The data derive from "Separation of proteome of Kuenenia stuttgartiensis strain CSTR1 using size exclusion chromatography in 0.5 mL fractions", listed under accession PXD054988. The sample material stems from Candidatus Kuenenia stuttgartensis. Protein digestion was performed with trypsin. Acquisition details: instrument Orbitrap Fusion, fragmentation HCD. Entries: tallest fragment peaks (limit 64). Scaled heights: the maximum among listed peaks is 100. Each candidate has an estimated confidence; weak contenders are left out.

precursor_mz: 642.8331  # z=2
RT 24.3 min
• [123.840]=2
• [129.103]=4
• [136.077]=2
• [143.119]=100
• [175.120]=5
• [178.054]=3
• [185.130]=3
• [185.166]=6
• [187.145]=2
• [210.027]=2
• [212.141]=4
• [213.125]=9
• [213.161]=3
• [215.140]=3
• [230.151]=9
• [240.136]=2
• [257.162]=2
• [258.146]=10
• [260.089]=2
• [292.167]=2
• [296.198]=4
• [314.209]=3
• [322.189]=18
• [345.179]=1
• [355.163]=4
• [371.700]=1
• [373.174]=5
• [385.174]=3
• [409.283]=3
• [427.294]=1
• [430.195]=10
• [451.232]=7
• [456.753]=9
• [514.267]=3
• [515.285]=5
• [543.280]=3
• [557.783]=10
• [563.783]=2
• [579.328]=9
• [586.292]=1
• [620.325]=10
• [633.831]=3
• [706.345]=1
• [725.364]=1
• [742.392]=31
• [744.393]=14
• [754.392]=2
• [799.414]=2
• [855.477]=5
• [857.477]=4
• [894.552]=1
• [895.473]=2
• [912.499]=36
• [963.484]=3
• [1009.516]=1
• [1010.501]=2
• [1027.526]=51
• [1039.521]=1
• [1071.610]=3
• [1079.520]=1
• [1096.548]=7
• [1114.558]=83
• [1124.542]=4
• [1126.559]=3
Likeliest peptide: [Carbamidomethyl]-ISDGIYKEFR
Confidence: toss-up
Identified fragments:
• [123.840]=2 "none"
• [129.103]=4 "none"
• [136.077]=2 "immonium Y"
• [143.119]=100 "a1"
• [175.120]=5 "y1"
• [178.054]=3 "none"
• [185.130]=3 "none"
• [185.166]=6 "none"
• [187.145]=2 "none"
• [210.027]=2 "none"
• [212.141]=4 "none"
• [213.125]=9 "none"
• [213.161]=3 "none"
• [215.140]=3 "none"
• [230.151]=9 "a2"
• [240.136]=2 "b2-H2O"
• [257.162]=2 "none"
• [258.146]=10 "b2"
• [260.089]=2 "internal SDG"
• [292.167]=2 "internal YK"
• [296.198]=4 "none"
• [314.209]=3 "none"
• [322.189]=18 "y2"
• [345.179]=1 "a3"
• [355.163]=4 "b3-H2O"
• [371.700]=1 "y5++"
• [373.174]=5 "b3"
• [385.174]=3 "none"
• [409.283]=3 "none"
• [427.294]=1 "none"
• [430.195]=10 "b4"
• [451.232]=7 "y3"
• [456.753]=9 "y7++"
• [514.267]=3 "y8++"
• [515.285]=5 "a5"
• [543.280]=3 "b5"
• [557.783]=10 "y9++"
• [563.783]=2 "none"
• [579.328]=9 "y4"
• [586.292]=1 "none"
• [620.325]=10 "none"
• [633.831]=3 "precursor-H2O++"
• [706.345]=1 "b6"
• [725.364]=1 "y5-NH3"
• [742.392]=31 "y5"
• [744.393]=14 "none"
• [754.392]=2 "none"
• [799.414]=2 "none"
• [855.477]=5 "y6"
• [857.477]=4 "none"
• [894.552]=1 "none"
• [895.473]=2 "y7-NH3"
• [912.499]=36 "y7"
• [963.484]=3 "b8"
• [1009.516]=1 "y8-H2O"
• [1010.501]=2 "y8-NH3"
• [1027.526]=51 "y8"
• [1039.521]=1 "none"
• [1071.610]=3 "none"
• [1079.520]=1 "none"
• [1096.548]=7 "y9-H2O"
• [1114.558]=83 "y9"
• [1124.542]=4 "none"
• [1126.559]=3 "none"